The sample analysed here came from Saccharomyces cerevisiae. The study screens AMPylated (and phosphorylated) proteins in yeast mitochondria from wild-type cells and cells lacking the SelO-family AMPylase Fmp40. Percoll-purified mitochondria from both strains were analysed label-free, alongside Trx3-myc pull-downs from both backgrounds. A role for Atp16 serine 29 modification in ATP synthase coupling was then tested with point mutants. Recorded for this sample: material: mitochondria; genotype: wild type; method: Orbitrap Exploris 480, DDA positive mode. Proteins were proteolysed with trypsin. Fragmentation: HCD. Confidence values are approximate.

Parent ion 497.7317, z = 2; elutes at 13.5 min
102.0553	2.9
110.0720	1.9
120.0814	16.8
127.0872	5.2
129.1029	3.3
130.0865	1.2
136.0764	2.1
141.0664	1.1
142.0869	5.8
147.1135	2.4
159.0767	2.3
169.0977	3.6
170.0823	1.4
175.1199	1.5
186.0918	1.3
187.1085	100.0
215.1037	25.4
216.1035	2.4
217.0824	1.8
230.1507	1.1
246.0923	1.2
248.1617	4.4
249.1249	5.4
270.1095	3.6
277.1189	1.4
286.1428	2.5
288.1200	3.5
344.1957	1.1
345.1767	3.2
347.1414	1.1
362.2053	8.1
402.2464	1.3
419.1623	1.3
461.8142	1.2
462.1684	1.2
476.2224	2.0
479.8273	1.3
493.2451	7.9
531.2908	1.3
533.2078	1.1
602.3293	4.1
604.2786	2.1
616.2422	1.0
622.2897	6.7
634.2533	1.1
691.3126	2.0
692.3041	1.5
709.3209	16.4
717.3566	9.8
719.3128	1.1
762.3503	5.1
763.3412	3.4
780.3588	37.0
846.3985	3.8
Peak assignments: 147.1135 is y1, 248.1617 is y2, 362.2053 is y3, 493.2451 is y4, 622.2897 is y5, 709.3209 is y6, 780.3588 is y7, 215.1037 is b2, 286.1428 is b3, 129.1029 is y1-H2O, 130.0865 is y1-NH3, 230.1507 is y2-H2O, 344.1957 is y3-H2O, 345.1767 is y3-NH3, 476.2224 is y4-NH3, 604.2786 is y5-H2O, 691.3126 is y6-H2O, 762.3503 is y7-H2O, 187.1085 is a2, 141.0664 is internal AS-H2O, 159.0767 is internal AS, 217.0824 is internal SE, 246.0923 is internal MN, 270.1095 is internal ASE-H2O, 288.1200 is internal ASE, 347.1414 is internal MNT, 419.1623 is internal ASEM, 462.1684 is internal SEMN, 102.0553 is E immonium
Hits:
* N(+0.98)VASEMNTK 98%
Chemical formula: C39H67N11O17S | Share of listed intensity explained: 76% | Bond coverage: 7 of 8 | Organism: Saccharomyces cerevisiae | Order taken from the database: N1-V2